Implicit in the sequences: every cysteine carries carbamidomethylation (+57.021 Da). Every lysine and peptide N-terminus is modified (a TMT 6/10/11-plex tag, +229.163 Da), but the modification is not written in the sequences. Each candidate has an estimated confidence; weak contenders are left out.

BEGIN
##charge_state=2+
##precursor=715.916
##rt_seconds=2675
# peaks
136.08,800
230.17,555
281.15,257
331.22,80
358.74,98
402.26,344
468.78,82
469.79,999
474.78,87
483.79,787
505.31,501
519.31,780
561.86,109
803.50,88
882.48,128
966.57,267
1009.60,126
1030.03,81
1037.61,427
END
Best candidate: KESYAIYV (0.98)
Mods: only the fixed ones
Formula: C62[13C]8H109N11[15N]2O18
Calculated mass: 1429.8223 Da
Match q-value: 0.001
Measured neutral mass: 1429.817 Da
Peak annotations: {"imm Y": 136.08, "tag ion": 230.17, "y2+": 281.15, "b4-H2O++": 474.78, "b4++": 483.79, "b5++": 519.31, "b3+": 803.50, "b4+": 966.57, "a5+": 1009.60, "b5+": 1037.61}

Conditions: Sample from Danio rerio. Conditions of this sample: material: liver; time: 21 days exposure. Protease: trypsin. The instrument in this experiment was Q Exactive.